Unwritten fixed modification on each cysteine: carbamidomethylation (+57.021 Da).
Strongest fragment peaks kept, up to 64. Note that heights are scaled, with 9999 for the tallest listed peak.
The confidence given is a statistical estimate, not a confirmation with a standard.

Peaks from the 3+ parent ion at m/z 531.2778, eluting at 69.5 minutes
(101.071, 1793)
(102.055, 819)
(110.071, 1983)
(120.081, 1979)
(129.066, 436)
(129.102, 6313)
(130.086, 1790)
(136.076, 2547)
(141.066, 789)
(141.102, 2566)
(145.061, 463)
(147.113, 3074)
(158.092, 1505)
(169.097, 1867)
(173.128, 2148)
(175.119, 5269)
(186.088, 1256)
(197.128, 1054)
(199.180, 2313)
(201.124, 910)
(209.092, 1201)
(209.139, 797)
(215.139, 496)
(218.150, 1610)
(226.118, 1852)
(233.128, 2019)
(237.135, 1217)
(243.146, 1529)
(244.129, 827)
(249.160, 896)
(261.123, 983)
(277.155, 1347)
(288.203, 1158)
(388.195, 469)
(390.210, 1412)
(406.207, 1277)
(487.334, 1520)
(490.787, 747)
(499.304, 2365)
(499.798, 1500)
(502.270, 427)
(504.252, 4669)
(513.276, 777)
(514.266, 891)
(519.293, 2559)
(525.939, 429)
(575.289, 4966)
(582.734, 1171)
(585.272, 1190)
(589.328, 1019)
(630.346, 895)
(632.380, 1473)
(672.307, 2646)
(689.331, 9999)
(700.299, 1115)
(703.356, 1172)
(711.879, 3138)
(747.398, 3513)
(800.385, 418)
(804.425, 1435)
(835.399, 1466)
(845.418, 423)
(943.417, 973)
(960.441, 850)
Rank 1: NKYLIN(deam)GVNANNTR
Estimated probability: 99%
Chemical formula: C67H110N22O23; Calculated monoisotopic mass: 1590.8114 Da; Error: +0.1 ppm; Protein: Structural maintenance of chromosomes protein 2 (SMC2, O95347); Species: Homo sapiens; Order not shown by the fragments: N1-K2, N12-T13
Assignments: 689.331 = y6 | 175.119 = y1 | 575.289 = y5 | 504.252 = y4 | 747.398 = b6 | 672.307 = y6-NH3 | 519.293 = b4 | 136.076 = imm(Y) | 226.118 = b2-NH3 | 243.146 = b2 | 158.092 = y1-NH3 | 632.380 = b5 | 804.425 = b7 | 390.210 = y3 | 277.155 = int(YL) | 406.207 = b3 | 186.088 = int(NA) | 943.417 = y9-NH3 | 249.160 = int(YL-CO) | 960.441 = y9 | 388.195 = b3-H2O | 502.270 = b4-NH3 | 845.418 = y8

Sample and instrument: Biological source: Homo sapiens. Conditions of this sample: strain: primary erythroid progenitor (CFU-E) cells; material: whole cell lysate; clinical group: healthy donor; treatment: unstimulated, growth factor deprived; method: label-free LC-MS/MS, Q Exactive. Proteolysis was carried out with trypsin. Acquired with HCD fragmentation.